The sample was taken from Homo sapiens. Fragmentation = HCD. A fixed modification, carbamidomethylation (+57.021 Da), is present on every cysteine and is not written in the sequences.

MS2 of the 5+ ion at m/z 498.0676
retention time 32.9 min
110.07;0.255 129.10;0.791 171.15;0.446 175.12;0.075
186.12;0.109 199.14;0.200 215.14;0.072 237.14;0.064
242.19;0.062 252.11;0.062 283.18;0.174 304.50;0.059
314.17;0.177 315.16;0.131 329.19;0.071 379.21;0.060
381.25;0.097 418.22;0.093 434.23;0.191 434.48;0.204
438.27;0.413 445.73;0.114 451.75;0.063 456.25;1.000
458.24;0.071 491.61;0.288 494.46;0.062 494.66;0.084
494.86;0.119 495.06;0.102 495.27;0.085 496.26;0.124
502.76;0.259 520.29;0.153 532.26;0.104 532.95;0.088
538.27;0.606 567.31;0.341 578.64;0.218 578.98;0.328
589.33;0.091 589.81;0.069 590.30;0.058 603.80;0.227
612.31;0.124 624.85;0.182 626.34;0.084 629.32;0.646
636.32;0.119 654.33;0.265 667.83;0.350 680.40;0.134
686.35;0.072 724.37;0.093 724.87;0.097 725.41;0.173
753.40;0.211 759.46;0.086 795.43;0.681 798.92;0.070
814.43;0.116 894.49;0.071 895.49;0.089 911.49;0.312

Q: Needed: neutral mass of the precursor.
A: Subtract 1.00728 from the m/z and multiply the result by 5: 2485.302 Da.

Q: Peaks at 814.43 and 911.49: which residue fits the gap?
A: gap=97.06; residue=proline (P); residue mass=97.05

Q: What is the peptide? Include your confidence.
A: GRAPGGASVHNAMQLKPGKPNGWR - 0.99

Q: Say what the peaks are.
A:
y_8^2	456.25
y_5	629.32
b_12^2	538.27
b_14^2	667.83
y_15^3 M+1	578.98
y_8	911.49
b_8	654.33
b_11^2	502.76
imm(H)	110.07
b_13^2	603.80
y_15^3	578.64
b_9	753.40
int. KPG	283.18
a_9	725.41
y_9^2	520.29
y_5^2	315.16
b_6	496.26
prec-NH3^5 M+1	494.86
b_8-H2O	636.32
y_7	814.43
b_10^2	445.73
int. GK	186.12
y_4	532.26
prec-NH3^5 M+2	495.06
b_15^2 M+1	724.87
y_3	418.22
b_15^2	724.37
y_14^3	532.95
prec-NH3^5 M+3	495.27
a_8	626.34
prec-NH3^5	494.66
y_1	175.12
y_14^2	798.92
int. VH	237.14
prec-H2O^5	494.46
int. HN	252.11
int. LK	242.19
y_6^2	379.21
y_8^3	304.50

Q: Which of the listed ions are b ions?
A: b6, b8, b9, b10, b11, b12, b13, b14 and b15.

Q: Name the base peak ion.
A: For m/z 456.25, the assignment is y_8^2: the last 8 residues (PGKPNGWR), charge 2+.

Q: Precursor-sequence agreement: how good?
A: The calculated m/z comes out at 498.0647, for an error of +5.7 ppm.

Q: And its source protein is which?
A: ADP-ribosylhydrolase ARH1 (ADPRH, P54922), residues 96 to 119.